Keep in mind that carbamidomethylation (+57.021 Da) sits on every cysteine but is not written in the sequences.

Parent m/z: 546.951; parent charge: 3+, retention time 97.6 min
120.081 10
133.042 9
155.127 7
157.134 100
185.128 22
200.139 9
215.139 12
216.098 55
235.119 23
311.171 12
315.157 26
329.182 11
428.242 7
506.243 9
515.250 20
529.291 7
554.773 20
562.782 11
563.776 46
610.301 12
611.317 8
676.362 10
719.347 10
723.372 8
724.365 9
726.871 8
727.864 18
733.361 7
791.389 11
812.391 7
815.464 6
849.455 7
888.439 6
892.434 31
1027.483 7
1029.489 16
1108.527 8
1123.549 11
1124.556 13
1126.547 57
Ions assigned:
mz,ion
120.081,immonium F
133.042,immonium C(cam)
155.127,y_1
157.134,a_2
185.128,b_2
215.139,internal LT
216.098,internal TN
235.119,internal PH
311.171,internal LTN-H2O
315.157,y_2
329.182,internal LTN
428.242,y_3
506.243,y_8-H2O 2+
515.250,y_8 2+
529.291,y_4
554.773,y_9-H2O 2+
563.776,y_9 2+
611.317,y_10-H2O 2+
676.362,y_5
719.347,y_12-NH3 2+
727.864,y_12 2+
791.389,y_6
892.434,y_7
1029.489,y_8
1108.527,y_9-H2O
1126.547,y_9
Peptide matches:
1. ALTNLPHTDFTLCK[Label:13C(6)15N(2)]: confident, 99%
Molecular formula: C66[13C]6H115N17[15N]2O22S
Explained intensity: 82%
Observed mass: 1637.831 Da

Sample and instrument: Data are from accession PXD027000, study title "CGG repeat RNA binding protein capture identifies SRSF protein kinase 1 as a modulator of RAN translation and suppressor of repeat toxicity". The biological material was derived from Homo sapiens. The study captures proteins bound to CGG repeat RNA inside cells to find regulators of repeat-associated non-AUG (RAN) translation in FXTAS. HEK293T cells were SILAC-labelled, with light cells expressing a PP7-tagged AUG-nLuc control RNA, medium cells a CGG100 repeat RNA and heavy cells a GGGGCC70 repeat RNA. Tagged RNAs were pulled down via FLAG-tagged PP7 coat protein under basal conditions or after thapsigargin-induced stress, in two independent experiments. Recorded for this sample: strain: HEK293T; material: cells; extract: FLAG pull-down of PP7-tagged RNA. Protein cleavage by trypsin. Note that the data were acquired on Orbitrap Fusion with HCD fragmentation.